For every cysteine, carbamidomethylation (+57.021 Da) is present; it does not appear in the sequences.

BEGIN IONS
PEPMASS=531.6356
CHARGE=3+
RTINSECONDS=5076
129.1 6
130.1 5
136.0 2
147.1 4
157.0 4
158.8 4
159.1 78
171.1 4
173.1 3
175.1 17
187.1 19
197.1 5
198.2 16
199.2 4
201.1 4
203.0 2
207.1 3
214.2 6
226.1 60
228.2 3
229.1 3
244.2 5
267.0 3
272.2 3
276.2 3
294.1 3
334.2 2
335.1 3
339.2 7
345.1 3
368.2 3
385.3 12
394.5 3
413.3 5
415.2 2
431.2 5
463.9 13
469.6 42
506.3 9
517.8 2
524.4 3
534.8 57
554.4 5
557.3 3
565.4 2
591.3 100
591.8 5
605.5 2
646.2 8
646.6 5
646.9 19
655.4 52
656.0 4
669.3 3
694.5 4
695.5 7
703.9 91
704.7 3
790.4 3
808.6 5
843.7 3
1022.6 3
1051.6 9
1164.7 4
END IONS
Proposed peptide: SVPQIGWNGLRPLR
Match confidence: high
Modifications: none | Molecular formula: C72H117N23O18 | Cleavages seen: 8 of 13 | From protein: Imidazole glycerol phosphate synthase hisHF (AB1Y20_005915, A0AB34J075) | Protein positions: 116-129 | Species: Prymnesium parvum | Neutral mass: 1591.885 Da | Stretches of unproven order: S1-V2, N8-R11, P12-L13
Assignments: 591.3: y10++; 703.9: y12++; 159.1: immonium W; 534.8: y9++; 655.4: y11++; 187.1: b2; 175.1: y1; 385.3: y3; 506.3: y8++; 1051.6: y9-NH3; 413.3: y7++; 694.5: y6-NH3; 565.4: b6-NH3

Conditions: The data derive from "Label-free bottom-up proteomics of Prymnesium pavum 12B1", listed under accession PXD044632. Sample source (organism): Prymnesium parvum. Recorded for this sample: strain: 12B1; material: lyophilized cell pellet; extract: tryptic peptides (urea/SDS lysate). Digestion was done with trypsin. Acquisition details: instrument Orbitrap Fusion, fragmentation HCD. Fragment tolerance: 0.5 m/z.